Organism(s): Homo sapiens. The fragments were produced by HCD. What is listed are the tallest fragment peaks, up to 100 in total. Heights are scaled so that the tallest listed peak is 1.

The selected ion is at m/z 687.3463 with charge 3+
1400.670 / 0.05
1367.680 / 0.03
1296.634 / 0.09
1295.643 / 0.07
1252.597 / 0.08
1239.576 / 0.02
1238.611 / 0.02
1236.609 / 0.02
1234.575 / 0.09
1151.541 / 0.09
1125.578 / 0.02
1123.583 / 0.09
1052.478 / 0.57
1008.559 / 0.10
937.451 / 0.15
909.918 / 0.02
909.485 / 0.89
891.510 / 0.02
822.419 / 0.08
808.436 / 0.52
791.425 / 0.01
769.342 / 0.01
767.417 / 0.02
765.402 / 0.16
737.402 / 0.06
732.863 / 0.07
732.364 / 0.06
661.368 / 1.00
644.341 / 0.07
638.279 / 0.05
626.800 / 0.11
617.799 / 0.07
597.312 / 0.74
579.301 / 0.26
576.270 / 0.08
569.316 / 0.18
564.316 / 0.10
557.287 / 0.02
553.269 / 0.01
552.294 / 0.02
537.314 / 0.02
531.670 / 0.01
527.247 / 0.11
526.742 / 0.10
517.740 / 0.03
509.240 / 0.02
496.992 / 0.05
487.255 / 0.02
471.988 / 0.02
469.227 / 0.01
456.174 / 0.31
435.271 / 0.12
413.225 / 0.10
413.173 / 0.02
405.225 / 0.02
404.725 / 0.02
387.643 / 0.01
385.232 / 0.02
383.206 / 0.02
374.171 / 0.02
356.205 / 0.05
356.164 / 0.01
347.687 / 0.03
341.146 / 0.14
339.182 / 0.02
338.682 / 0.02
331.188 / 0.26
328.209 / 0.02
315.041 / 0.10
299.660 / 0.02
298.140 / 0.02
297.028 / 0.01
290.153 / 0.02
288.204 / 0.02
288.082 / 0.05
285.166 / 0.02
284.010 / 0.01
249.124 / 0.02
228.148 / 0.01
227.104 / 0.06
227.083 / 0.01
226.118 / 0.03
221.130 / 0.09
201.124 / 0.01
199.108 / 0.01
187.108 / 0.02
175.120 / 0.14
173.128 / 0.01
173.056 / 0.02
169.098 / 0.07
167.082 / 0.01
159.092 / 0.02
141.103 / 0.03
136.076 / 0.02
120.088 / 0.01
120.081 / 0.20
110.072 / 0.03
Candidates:
1. RAGAGPSPAGDDVTFPEFLR (0.99)
Mass error: +2.3 ppm
Explained intensity: 89%
Bonds covered: 17 of 19
From protein: Carbohydrate sulfotransferase 14 (CHST14, Q8NCH0)
Residues: 246-265
Species: Homo sapiens
Stretches of unproven order: R1-A2, P6-S7
Peak assignments:
  120.08 imm. F
  141.10 int(PA-CO)
  169.10 int(PA)
  173.06 int(GD)
  173.13 int(VT-CO)
  175.12 y1
  199.11 int(PE-CO)
  201.12 int(VT)
  221.13 int(TF-CO)
  226.12 int(AGP)
  227.10 int(PE)
  228.15 b2
  249.12 int(TF)
  285.17 b3
  288.08 int(GDD)
  288.20 y2
  290.15 b7-H2O++
  328.21 a4
  331.19 y5++
  338.68 b8-H2O++
  339.18 b4-NH3
  341.15 int(PAGD)
  347.69 b8++
  356.16 int(FPE-H2O)
  356.21 b4
  374.17 int(FPE)
  383.21 b9++
  385.23 a5
  404.73 y6++
  413.23 b5
  435.27 y3
  456.17 int(PAGDD)
  469.23 b11++
  487.26 int(PEFL)
  517.74 b12-H2O++
  526.74 b12++
  527.25 b12++ isotope
  564.32 y4
  569.32 a7
  579.30 b7-H2O
  597.31 b7
  617.80 b14-H2O++
  626.80 b14++
  644.34 y5-NH3
  661.37 y5
  732.36 y13++
  732.86 y13++ isotope
  737.40 a9
  765.40 b9
  808.44 y6
  822.42 b10
  909.49 y7
  937.45 b11
  1008.56 y8
  1052.48 b12
  1123.58 y9
  1151.54 b13
  1234.58 b14-H2O
  1238.61 y10
  1252.60 b14
  1295.64 y11